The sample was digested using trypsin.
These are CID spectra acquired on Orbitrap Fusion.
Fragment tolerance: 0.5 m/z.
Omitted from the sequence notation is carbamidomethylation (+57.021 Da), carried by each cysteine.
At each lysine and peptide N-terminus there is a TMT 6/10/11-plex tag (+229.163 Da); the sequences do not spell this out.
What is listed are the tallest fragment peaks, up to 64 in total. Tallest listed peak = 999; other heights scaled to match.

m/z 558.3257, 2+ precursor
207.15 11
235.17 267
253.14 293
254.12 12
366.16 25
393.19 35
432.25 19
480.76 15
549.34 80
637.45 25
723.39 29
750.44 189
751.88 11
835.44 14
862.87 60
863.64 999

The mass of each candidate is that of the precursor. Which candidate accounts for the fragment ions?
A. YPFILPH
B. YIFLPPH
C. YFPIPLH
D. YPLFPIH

Option A.

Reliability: 0.99
Interpreted peaks: 235.17 [y2-18], 253.14 [y2], 366.16 [y3], 393.19 [b1], 549.34 [prec-18(2+)], 637.45 [b3], 723.39 [y6], 750.44 [b4], 863.64 [b5]